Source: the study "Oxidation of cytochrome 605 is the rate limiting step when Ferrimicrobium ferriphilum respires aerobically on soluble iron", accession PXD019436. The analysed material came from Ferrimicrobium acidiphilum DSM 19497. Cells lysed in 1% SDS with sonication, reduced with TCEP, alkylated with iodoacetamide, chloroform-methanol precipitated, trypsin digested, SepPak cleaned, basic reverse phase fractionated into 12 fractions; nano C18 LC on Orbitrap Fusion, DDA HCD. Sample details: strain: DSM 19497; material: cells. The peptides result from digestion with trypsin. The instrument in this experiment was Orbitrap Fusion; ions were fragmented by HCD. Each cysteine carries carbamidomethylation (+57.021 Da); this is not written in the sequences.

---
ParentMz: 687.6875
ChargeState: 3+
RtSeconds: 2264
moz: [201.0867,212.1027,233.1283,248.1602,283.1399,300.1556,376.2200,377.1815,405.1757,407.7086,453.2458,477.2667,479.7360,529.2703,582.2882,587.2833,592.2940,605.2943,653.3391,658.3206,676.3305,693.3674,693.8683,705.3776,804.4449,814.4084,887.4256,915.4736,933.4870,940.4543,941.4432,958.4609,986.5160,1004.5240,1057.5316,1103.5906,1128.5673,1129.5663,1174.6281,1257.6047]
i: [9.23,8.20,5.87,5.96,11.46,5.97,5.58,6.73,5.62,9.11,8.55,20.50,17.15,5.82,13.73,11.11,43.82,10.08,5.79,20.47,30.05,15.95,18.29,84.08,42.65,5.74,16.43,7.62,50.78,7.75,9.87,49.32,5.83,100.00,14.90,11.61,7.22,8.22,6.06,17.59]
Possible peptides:
1. SGPYSLAPNAVAEVIDTQTK [99%]
Modified residues: none
Monoisotopic mass: 2060.0426 Da
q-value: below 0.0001
Species: Ferrimicrobium acidiphilum
Assigned peaks:
y2: 248.1602
y3: 376.2200
y4: 477.2667
y5: 592.2940
y6: 705.3776
y7: 804.4449
y8: 933.4870
y9: 1004.5240
y10: 1103.5906
y11: 1174.6281
y13^2: 693.3674
b4: 405.1757
b6: 605.2943
b7: 676.3305
b9: 887.4256
b10: 958.4609
b11: 1057.5316
b12: 1128.5673
b13: 1257.6047
y8-18: 915.4736
y9-18: 986.5160
b6-18: 587.2833
b7-18: 658.3206
b10-18: 940.4543
b10-17: 941.4432
a4: 377.1815
int AE: 201.0867
int PN: 212.1027
int APN: 283.1399
int VAE: 300.1556
int PNAVA: 453.2458
int PNAVAE: 582.2882
y13^2 M+1: 693.8683
b12 M+1: 1129.5663